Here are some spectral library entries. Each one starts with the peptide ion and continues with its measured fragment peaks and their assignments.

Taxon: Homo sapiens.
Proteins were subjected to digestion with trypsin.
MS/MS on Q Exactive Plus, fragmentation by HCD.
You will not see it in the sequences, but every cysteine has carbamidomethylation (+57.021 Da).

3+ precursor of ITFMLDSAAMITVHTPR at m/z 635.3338
101.071 12
102.055 9
104.053 12 imm. M
110.071 34 imm. H
120.081 100 imm. F
129.102 46
130.086 15
136.076 43
142.122 14
143.118 10
147.113 28
157.134 10
159.092 7
169.133 19
171.112 9
173.129 17 internal TV-CO
175.119 26 y1+
183.149 9
185.165 18
187.144 43 a2+
197.128 27 b2-H2O+
199.181 18
200.139 7
201.123 17 internal TV
203.118 13
207.113 20
213.159 7
215.139 30 b2+
217.136 18 internal ML-CO
221.128 12 internal TF-CO
227.175 7
228.134 8
229.118 7 internal LD
233.165 8
235.108 13
244.166 23
245.130 7 internal ML
249.124 14 internal TF
251.121 19 internal FM-CO
251.150 8
260.197 16
263.139 14
272.173 11 y2+
279.117 10 internal FM
344.199 14 b3-H2O+
373.218 8 y3+
373.281 8
376.225 16
510.277 15 y4+
609.349 13 y5+
649.826 7 y12++
668.375 12
706.370 7 y13++
710.396 33 y6+
736.440 7
823.482 18 y7+
932.554 9
954.516 21 y8+
1025.553 23 y9+
1026.570 13
1074.563 15
1096.584 7 y10+
1183.611 10 y11+
1298.640 9 y12+
Probability: 99%

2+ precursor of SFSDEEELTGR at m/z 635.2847
101.071 3
102.055 5 imm. E
110.071 5
112.087 3 imm. R-NH3
115.052 3
115.086 2
120.081 22 imm. F
129.102 7
130.086 2
147.112 4
157.108 4 y1-H2O+
158.092 3 y1-NH3+
162.091 7
170.092 3
171.076 3
173.128 7
175.071 2 internal SD-CO
175.119 19 y1+
188.102 3
198.087 7
199.071 2
201.123 3
203.066 5 internal SD
207.112 100 a2+
216.098 3
229.115 2
232.140 8 y2+
235.107 21 b2+
245.076 3 internal DE
252.133 2
259.092 2 internal EE
261.158 3
280.128 3
297.155 3
314.097 2 internal SDE-H2O
322.139 3 b3+
326.183 5
332.105 3 internal SDE
333.187 12 y3+
345.224 10
446.271 13 y4+
482.282 10
557.304 2 y5-H2O+
575.314 15 y5+
595.367 10
625.810 8
626.318 13
686.349 3 y6-H2O+
704.356 20 y6+
710.395 8
815.385 5 y7-H2O+
825.420 9
833.398 19 y7+
898.465 3
926.470 7
936.459 2
948.426 17 y8+
954.462 10
1017.446 5 y9-H2O+
1035.458 57 y9+
1053.529 7
1066.547 2
1112.567 4
1140.573 2
Probability: 99%

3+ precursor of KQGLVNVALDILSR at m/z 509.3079
110.071 10
120.081 27 b2-H2O++
129.102 19
130.064 5
130.086 4
136.075 5
143.118 5 internal GL-CO
147.112 6
157.134 11 internal AL-CO
158.092 7 y1-NH3+
159.092 6
169.097 4
171.112 4 internal GL
175.119 27 y1+
185.128 6 internal AL
185.164 17 internal LV-CO
186.123 6 internal VN-CO
197.128 4
199.180 4
201.123 14 internal LS
213.159 4 internal LV
214.118 11 internal VN
229.118 15 internal LD
245.124 9 y2-NH3+
262.151 22 y2+
299.171 5 internal QGL
300.153 7 internal ALD
320.693 7 b6++
342.201 10 internal LDI
347.715 5
356.230 8
358.208 9 y3-NH3+
370.228 6 b7++
375.234 41 y3+
381.211 4
398.237 5 internal QGLV
410.239 5 b4-NH3+
427.266 16 b4+
467.840 7
487.258 4
488.319 74 y4+
526.334 24 b5+
536.319 4
586.317 5 y5-NH3+
603.245 4
603.345 100 y5+
606.332 5
623.350 26 b6-NH3+
640.376 80 b6+
656.356 4
657.360 4
699.422 4
711.441 5
716.429 98 y6+
722.424 7 b7-NH3+
739.445 34 b7+
741.443 4
787.465 51 y7+
793.456 7 b8-NH3+
803.427 12
804.432 20
810.481 21 b8+
886.528 4 y8+
1038.578 7
Probability: 98%